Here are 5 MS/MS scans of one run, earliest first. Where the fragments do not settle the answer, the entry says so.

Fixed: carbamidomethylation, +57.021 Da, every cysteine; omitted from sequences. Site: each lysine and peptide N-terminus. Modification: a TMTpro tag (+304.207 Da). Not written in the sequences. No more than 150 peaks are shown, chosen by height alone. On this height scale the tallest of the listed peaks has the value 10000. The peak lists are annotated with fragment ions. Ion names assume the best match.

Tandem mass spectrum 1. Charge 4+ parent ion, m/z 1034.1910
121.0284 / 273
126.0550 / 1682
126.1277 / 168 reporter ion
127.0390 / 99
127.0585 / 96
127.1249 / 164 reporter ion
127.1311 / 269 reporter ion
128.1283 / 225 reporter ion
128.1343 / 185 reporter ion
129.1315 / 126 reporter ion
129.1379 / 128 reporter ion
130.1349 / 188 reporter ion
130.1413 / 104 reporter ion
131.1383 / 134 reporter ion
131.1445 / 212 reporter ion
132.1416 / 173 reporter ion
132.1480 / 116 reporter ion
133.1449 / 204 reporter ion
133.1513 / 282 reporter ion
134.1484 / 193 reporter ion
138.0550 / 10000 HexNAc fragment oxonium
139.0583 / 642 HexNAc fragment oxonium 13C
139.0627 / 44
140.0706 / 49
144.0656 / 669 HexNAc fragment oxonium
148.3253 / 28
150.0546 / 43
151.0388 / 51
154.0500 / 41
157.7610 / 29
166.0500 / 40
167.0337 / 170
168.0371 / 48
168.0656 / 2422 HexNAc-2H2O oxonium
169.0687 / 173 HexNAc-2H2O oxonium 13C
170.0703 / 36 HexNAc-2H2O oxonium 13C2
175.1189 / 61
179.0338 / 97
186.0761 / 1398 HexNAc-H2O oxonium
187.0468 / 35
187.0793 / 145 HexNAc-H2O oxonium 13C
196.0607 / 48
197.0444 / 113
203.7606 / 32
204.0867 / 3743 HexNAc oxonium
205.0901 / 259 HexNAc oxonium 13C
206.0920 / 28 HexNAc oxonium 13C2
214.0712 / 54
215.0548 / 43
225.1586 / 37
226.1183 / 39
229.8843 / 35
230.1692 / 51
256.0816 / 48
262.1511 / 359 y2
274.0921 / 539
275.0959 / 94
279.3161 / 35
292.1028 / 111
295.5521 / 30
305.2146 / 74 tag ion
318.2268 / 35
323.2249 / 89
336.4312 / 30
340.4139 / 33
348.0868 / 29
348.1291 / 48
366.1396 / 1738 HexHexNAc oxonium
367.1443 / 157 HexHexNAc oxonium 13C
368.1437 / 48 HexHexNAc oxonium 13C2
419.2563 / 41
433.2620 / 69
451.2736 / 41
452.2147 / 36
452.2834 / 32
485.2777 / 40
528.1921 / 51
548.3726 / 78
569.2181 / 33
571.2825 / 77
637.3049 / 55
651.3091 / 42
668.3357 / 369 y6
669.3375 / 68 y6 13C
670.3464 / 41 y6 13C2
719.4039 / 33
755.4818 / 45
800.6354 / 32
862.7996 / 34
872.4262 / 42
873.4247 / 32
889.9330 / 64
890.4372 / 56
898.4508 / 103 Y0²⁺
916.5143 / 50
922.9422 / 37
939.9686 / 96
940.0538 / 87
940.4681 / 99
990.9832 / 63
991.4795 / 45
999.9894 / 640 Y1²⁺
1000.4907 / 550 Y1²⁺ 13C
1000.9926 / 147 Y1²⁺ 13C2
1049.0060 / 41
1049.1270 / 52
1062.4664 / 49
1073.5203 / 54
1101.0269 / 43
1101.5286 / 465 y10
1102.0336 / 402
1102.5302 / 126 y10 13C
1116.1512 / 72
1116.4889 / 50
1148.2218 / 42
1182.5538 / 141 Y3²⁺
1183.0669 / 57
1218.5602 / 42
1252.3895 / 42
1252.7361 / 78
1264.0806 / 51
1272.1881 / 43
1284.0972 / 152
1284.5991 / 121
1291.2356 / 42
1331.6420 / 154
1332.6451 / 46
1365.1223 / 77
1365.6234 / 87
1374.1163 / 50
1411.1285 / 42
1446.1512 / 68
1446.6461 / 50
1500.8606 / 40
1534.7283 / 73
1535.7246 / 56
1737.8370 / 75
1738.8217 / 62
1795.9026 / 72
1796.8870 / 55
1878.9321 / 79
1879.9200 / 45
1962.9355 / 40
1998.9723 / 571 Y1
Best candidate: FENQTGFPPPDSR carrying about 2337 Da of N-glycan of unsettled composition, taking the precursor as the M+1 isotope peak
Assignment confidence: highly likely

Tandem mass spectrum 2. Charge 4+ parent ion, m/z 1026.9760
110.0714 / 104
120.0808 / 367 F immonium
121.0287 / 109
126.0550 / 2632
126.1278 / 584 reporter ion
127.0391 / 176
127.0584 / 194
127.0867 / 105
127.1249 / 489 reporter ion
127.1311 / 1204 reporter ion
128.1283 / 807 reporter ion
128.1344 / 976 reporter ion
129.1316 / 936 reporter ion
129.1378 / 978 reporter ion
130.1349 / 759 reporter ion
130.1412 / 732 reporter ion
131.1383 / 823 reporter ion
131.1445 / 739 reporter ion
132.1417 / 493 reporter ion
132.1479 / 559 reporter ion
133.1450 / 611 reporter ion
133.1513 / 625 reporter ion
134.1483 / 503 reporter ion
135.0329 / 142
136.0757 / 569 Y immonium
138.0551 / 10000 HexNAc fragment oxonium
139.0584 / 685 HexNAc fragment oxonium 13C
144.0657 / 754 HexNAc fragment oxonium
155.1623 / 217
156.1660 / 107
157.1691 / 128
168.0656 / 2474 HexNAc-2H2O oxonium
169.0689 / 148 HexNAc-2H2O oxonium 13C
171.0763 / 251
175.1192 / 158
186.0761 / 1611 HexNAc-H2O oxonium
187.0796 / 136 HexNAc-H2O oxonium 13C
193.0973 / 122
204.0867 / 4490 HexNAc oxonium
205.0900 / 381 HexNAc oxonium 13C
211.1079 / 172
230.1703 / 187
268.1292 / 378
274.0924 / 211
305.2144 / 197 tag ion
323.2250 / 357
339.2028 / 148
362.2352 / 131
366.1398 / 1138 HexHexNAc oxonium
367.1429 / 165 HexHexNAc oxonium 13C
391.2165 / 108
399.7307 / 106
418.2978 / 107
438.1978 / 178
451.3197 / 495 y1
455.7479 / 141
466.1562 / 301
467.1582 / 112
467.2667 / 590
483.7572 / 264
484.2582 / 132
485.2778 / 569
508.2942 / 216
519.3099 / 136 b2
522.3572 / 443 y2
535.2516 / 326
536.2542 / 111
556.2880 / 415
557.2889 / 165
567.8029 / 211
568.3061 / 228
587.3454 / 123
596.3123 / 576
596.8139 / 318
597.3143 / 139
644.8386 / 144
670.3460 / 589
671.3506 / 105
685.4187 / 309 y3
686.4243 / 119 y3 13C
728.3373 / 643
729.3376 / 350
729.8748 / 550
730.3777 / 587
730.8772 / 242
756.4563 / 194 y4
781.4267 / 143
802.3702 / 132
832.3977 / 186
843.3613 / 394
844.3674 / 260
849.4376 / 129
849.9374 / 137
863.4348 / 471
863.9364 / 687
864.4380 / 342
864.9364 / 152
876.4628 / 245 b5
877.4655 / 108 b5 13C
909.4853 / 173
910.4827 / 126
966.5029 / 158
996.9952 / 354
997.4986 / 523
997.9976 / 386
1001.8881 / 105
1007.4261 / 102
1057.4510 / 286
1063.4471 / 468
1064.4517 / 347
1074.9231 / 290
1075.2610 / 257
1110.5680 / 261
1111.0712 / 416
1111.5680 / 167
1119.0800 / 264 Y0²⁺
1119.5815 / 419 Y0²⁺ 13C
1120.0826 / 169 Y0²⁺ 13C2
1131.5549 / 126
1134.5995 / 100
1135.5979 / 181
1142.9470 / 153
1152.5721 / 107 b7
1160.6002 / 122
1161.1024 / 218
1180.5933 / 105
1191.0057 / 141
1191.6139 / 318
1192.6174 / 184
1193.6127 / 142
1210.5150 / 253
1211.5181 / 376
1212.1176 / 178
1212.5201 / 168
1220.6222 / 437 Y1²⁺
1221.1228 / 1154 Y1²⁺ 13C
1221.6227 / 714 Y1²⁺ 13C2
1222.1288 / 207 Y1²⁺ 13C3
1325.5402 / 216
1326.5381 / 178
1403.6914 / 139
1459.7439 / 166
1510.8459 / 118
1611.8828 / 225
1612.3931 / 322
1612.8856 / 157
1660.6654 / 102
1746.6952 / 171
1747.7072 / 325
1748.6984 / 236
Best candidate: VDLEDFENNTAYAK with an N-glycan of about 1867 Da, composition not settled, taking the precursor as the M+1 isotope peak
Assignment confidence: highly likely

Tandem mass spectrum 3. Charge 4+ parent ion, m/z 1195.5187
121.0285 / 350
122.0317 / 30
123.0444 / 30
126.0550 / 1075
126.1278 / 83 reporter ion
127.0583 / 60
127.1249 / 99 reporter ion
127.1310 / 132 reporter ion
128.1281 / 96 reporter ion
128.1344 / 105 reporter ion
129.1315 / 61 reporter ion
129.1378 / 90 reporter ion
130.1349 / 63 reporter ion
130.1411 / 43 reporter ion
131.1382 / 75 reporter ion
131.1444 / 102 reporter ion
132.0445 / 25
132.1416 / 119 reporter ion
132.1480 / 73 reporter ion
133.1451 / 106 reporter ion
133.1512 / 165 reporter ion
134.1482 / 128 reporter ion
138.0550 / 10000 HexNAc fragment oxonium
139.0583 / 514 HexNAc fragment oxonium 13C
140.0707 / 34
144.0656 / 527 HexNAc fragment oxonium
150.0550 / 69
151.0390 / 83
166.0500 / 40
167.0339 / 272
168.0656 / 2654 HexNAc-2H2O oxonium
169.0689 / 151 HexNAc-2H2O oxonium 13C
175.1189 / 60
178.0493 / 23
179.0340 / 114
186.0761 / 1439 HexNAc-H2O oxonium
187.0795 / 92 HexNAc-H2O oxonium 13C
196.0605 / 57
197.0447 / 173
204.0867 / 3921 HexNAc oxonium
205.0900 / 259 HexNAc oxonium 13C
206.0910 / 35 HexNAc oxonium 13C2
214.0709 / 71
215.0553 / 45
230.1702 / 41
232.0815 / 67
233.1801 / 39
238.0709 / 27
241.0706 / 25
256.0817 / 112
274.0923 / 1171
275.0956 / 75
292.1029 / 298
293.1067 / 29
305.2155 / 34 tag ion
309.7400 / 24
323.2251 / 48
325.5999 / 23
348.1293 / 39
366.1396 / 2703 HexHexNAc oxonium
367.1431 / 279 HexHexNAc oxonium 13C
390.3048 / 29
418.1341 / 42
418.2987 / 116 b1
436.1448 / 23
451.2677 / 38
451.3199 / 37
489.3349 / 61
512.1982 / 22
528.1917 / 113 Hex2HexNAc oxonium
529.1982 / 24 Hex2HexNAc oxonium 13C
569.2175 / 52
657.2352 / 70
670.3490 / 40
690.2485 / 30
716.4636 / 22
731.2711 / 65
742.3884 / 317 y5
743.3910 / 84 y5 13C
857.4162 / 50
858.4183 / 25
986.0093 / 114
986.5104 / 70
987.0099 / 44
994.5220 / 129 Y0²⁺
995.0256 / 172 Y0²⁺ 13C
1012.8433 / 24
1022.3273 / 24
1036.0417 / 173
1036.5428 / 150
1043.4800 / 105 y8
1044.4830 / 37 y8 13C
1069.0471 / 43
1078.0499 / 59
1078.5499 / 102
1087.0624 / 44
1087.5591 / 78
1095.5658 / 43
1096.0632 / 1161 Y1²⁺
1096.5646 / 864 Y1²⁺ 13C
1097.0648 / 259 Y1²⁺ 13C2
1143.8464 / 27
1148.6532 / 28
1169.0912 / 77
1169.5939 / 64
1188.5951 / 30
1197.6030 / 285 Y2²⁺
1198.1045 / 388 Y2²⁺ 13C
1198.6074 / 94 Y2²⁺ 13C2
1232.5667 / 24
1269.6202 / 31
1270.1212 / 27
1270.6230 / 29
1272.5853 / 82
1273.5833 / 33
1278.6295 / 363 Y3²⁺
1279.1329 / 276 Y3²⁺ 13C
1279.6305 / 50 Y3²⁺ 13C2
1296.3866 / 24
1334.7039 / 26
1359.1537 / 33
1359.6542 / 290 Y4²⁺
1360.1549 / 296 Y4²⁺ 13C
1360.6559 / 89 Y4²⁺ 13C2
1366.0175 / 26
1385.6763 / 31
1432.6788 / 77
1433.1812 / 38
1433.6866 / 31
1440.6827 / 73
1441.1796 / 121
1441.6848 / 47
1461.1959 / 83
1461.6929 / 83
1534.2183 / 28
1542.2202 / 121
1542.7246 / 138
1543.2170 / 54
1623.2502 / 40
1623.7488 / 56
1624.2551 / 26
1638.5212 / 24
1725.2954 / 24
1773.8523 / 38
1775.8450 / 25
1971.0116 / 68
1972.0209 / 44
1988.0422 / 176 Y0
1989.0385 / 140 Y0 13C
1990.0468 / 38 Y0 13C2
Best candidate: LANLTQGEDQYYLR plus an N-glycan near 2791 Da; its composition is open
Assignment confidence: highly likely

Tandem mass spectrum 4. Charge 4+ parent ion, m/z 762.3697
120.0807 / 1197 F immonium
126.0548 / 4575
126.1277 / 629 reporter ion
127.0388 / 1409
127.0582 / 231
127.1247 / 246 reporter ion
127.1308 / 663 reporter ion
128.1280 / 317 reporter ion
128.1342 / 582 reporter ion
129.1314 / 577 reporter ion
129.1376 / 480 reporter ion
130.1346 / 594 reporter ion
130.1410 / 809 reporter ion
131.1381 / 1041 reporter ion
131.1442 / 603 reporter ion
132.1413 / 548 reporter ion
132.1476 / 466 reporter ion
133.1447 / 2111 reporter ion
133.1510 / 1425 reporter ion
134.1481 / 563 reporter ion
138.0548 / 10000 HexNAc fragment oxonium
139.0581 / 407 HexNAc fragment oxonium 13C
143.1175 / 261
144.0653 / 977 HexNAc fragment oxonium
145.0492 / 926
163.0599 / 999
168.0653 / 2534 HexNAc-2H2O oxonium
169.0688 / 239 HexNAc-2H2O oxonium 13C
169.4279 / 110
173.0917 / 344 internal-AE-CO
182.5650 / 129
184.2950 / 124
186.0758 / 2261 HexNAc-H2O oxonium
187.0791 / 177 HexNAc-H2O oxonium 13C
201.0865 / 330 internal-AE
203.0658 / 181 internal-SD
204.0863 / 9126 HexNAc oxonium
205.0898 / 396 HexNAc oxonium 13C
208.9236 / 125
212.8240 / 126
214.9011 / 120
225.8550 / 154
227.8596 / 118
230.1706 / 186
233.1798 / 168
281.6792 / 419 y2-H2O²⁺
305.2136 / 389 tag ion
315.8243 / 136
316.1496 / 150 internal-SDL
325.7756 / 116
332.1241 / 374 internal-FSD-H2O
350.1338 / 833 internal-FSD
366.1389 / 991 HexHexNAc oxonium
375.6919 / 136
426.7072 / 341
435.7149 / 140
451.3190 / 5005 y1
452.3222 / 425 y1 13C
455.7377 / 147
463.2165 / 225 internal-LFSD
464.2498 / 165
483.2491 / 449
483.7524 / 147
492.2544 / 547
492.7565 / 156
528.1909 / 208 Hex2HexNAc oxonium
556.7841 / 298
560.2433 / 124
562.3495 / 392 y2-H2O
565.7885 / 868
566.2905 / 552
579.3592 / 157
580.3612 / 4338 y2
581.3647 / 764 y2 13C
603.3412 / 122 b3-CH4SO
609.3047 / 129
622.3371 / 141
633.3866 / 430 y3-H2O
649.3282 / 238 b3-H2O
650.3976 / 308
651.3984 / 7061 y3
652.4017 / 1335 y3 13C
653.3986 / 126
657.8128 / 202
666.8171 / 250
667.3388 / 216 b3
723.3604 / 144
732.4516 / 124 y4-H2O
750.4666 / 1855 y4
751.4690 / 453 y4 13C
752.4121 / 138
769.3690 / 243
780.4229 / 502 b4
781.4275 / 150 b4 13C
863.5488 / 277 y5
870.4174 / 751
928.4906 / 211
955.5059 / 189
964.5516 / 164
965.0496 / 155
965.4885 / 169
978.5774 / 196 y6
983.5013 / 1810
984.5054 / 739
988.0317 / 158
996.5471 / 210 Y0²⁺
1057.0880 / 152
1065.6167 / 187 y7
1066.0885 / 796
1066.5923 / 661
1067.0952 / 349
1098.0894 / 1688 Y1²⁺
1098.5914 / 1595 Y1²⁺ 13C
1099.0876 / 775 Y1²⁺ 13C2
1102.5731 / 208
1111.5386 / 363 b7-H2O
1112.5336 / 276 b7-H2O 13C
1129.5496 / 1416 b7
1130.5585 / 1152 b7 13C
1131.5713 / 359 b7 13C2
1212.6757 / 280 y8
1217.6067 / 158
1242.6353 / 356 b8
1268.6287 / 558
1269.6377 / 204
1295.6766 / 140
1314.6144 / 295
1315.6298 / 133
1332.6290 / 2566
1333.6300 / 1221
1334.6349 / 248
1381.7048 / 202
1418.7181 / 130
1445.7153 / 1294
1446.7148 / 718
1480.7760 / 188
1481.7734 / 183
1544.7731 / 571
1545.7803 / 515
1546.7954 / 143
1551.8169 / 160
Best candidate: N[Glycan:HexNAc2Hex4]M[Oxidation]TLFSDLVAEK
Assignment confidence: highly likely

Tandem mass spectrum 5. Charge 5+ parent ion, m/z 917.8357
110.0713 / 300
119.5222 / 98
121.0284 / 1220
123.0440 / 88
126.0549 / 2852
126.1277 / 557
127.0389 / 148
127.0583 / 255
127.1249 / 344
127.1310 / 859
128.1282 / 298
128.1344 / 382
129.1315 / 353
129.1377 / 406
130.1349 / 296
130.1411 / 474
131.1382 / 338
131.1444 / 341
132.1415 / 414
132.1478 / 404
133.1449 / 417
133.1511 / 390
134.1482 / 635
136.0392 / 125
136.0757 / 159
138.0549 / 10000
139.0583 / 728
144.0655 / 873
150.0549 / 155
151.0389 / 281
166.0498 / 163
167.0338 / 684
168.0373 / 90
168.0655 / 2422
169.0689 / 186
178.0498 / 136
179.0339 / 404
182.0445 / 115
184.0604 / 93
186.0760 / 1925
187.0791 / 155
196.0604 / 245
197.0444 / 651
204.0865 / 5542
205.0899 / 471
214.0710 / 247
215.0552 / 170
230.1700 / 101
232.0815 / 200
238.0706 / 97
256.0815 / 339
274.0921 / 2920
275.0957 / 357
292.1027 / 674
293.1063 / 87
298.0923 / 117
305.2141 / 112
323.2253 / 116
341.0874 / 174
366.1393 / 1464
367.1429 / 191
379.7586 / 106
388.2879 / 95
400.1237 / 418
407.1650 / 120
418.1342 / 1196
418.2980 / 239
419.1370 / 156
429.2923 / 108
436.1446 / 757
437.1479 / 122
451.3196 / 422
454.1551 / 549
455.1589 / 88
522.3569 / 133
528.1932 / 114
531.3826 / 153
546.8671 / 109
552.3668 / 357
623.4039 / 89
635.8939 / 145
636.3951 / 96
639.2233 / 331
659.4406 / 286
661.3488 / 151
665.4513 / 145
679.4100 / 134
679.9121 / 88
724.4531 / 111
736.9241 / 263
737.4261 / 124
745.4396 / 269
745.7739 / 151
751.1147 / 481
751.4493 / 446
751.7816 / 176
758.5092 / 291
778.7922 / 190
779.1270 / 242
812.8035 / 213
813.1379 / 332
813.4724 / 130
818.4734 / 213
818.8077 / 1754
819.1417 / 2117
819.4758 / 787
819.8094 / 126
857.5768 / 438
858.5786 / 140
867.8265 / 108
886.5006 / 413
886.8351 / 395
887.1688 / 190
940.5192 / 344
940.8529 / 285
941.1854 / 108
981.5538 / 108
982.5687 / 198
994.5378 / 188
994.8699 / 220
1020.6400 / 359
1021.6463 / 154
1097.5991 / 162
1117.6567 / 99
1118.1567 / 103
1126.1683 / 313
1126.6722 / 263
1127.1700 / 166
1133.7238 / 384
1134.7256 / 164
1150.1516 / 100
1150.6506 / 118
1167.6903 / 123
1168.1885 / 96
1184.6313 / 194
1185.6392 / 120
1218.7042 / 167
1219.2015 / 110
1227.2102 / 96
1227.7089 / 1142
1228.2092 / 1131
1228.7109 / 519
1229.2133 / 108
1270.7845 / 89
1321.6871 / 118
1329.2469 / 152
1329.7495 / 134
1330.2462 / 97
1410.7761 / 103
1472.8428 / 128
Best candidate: not identified

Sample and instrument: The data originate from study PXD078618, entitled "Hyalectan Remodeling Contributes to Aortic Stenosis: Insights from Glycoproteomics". The biological source of the sample is Homo sapiens. Experimental condition: material: aortic valve leaflet; extract: guanidine HCl extract, glycopeptide enriched (HILIC-Z); multiplexed groups: control valve, noncalcified and calcified regions of diseased valve, pooled reference. Proteolysis was carried out with trypsin. Which instrument and fragmentation? Orbitrap Ascend and HCD.